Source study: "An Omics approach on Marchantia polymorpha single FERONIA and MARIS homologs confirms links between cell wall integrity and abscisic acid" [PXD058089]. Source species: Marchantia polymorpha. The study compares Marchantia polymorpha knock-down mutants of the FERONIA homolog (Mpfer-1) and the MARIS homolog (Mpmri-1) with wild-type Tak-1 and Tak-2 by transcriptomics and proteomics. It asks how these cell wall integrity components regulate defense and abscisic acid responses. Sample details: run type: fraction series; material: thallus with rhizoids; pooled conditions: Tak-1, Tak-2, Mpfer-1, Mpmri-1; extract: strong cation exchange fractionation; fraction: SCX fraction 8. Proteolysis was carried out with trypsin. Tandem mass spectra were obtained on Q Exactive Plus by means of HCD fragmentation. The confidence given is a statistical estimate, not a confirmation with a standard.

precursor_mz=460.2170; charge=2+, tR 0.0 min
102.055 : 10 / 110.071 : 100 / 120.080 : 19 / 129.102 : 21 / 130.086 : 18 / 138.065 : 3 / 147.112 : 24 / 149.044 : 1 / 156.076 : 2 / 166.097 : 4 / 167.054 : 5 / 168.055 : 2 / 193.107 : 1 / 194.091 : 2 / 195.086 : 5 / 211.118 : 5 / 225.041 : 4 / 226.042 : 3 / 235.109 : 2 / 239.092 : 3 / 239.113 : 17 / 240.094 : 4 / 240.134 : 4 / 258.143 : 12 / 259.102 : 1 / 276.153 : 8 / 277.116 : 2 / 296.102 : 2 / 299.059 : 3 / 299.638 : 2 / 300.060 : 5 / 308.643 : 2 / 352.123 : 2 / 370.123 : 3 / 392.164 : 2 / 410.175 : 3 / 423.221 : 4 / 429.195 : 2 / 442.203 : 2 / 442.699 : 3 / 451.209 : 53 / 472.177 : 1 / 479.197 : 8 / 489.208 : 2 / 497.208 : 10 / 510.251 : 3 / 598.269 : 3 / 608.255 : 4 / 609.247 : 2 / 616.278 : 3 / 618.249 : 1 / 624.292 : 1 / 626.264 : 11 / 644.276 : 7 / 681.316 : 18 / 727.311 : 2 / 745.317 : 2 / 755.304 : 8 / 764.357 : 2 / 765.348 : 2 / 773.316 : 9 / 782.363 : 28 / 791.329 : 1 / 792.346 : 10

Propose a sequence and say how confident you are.
HTGNSFEK
Confidence: 99%

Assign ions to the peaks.
102.055 is immonium E; 110.071 is immonium H; 120.080 is immonium F; 129.102 is y1-H2O; 130.086 is y1-NH3; 147.112 is y1; 211.118 is a2; 239.113 is b2; 258.143 is y2-H2O; 259.102 is int GNS; 276.153 is y2; 277.116 is int FE; 392.164 is b4-H2O; 410.175 is b4; 423.221 is y3; 451.209 is precursor-H2O++; 479.197 is b5-H2O; 497.208 is b5; 510.251 is y4; 616.278 is a6; 624.292 is y5; 626.264 is b6-H2O; 644.276 is b6; 681.316 is y6; 745.317 is a7; 755.304 is b7-H2O; 764.357 is y7-H2O; 773.316 is b7; 782.363 is y7

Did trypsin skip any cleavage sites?
There are none.

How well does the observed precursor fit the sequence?
A theoretical m/z of 460.2170 puts the error at -0.1 ppm.